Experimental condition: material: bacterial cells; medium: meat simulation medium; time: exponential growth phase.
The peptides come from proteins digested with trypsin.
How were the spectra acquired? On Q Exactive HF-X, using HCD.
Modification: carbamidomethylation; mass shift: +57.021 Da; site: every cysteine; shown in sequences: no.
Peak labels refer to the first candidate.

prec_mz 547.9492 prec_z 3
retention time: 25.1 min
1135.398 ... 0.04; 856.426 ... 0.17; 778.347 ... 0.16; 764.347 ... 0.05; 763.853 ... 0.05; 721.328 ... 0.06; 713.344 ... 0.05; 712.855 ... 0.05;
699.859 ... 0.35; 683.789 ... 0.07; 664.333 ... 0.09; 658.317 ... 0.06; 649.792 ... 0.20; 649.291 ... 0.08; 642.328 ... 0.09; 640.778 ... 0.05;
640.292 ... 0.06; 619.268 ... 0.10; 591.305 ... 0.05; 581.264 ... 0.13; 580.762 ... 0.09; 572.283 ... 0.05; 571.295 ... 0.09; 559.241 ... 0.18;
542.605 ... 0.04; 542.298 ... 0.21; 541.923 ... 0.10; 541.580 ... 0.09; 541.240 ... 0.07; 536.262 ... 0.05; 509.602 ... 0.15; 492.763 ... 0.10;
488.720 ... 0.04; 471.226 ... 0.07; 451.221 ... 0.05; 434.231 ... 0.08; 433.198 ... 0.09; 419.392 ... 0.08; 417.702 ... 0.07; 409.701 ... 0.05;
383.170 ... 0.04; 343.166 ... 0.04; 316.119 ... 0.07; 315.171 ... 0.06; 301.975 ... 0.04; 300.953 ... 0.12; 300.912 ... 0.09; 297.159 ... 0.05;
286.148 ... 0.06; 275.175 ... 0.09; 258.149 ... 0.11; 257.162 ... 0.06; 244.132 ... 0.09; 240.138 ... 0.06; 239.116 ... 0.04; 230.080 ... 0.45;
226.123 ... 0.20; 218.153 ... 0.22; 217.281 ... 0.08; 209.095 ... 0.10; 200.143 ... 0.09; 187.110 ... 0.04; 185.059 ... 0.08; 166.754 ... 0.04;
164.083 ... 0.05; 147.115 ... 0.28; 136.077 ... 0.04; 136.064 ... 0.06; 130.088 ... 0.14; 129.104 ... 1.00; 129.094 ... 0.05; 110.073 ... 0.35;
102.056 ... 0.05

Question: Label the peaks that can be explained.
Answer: 102.056 (imm(E)), 110.073 (imm(H)), 129.104 (y1-18), 130.088 (y1-17), 147.115 (y1), 200.143 (y2-18), 218.153 (y2), 226.123 (b2-18), 244.132 (b2), 286.148 (y5(2+)), 297.159 (b3-18), 315.171 (b3), 316.119 (internal AED), 434.231 (y4), 451.221 (b8(2+)), 492.763 (y9(2+)), 509.602 (y14(3+)), 541.240 (b5-18), 542.298 (y10(2+)), 559.241 (b5), 571.295 (y5), 591.305 (y11-17(2+)), 640.292 (b6-18), 642.328 (y6), 658.317 (b6), 664.333 (y12(2+)), 699.859 (y13(2+)), 712.855 (b13(2+)), 856.426 (y8)

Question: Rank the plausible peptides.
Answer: DKAEDVKDVAHSEAK 0.99